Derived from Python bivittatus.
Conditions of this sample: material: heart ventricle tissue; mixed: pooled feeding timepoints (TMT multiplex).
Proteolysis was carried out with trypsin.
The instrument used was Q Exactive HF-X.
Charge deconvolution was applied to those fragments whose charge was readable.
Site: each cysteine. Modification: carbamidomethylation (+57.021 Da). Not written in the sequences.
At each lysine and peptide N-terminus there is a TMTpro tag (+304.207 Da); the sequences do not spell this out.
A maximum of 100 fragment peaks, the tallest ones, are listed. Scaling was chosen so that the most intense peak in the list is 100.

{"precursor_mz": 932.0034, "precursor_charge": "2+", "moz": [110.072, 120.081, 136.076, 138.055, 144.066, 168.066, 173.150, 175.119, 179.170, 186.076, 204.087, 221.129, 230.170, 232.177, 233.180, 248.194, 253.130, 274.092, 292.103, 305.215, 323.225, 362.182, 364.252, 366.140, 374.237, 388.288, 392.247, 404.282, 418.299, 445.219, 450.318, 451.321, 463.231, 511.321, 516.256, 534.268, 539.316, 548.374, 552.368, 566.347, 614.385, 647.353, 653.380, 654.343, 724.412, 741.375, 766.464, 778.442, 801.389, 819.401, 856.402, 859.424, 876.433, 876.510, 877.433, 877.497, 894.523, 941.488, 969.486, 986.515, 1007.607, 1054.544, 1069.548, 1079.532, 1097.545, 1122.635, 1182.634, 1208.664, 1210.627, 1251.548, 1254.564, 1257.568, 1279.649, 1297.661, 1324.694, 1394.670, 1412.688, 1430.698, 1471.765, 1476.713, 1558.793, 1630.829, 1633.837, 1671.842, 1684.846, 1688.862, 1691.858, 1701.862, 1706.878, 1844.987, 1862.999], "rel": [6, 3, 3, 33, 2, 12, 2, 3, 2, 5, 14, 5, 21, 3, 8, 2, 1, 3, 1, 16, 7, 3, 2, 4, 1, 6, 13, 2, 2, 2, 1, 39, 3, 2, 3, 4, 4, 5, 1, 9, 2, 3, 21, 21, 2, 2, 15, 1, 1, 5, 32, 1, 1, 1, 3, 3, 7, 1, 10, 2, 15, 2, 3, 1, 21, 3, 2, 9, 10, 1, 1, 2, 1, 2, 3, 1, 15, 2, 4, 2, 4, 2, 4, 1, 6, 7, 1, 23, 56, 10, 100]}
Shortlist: {"SFN[+0.9840]SDLQLSDK": "99%"}
Monoisotopic mass: 1861.9919 Da | Intensity explained: 54% | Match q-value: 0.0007 | Measured neutral mass: 1861.992 Da | Order not fixed by the main ion series: none
Assigned peaks: imm. F = 120.081, intact tag = 305.215, a1 = 364.252, b1 = 392.247, y1 = 451.321, a2 = 511.321, b2 = 539.316, y2 = 566.347, y3 = 653.380, b3 = 654.343, b4 = 741.375, y4 = 766.464, b5 = 856.402, y5-H2O = 876.510, y5-NH3 = 877.497, y5 = 894.523, a6 = 941.488, b6 = 969.486, y6 = 1007.607, a7 = 1069.548, b7-H2O = 1079.532, b7 = 1097.545, y7 = 1122.635, a8 = 1182.634, b8 = 1210.627, b9-H2O = 1279.649, b9 = 1297.661, y9 = 1324.694, b10-H2O = 1394.670, b10 = 1412.688, y10 = 1471.765, precursor = 1862.999